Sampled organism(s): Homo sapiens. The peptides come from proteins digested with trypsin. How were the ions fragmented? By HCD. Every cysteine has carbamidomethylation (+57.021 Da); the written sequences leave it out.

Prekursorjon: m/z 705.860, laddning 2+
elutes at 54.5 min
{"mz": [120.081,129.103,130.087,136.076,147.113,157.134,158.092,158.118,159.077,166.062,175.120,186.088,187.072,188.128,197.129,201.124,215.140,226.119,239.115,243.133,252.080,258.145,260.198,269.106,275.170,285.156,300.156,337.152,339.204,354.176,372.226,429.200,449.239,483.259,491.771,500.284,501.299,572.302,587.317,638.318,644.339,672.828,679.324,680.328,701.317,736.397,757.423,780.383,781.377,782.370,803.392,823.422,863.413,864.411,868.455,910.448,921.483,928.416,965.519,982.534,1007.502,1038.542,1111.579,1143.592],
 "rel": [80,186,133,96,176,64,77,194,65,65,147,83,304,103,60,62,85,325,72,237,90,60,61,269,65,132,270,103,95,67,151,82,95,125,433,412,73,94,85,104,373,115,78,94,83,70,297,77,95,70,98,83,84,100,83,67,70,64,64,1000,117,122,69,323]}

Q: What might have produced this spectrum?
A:
* GELEPQLGSPQQK, high

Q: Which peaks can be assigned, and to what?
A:
- 982.534: y9
- 491.771: y9^2+
- 500.284: y4
- 644.339: y6
- 226.119: PQ internal
- 187.072: b2
- 757.423: y7
- 300.156: b3
- 243.133: EL internal
- 129.103: y1-H2O
- 147.113: y1
- 130.087: y1-NH3
- 483.259: y4-NH3
- 339.204: PQL internal
- 587.317: y5
- 215.140: EL-CO internal
- 868.455: y8-NH3
- 429.200: b4
- 1111.579: y10
- 354.176: PQQ internal
- 159.077: a2
- 275.170: y2
- 258.145: y2-NH3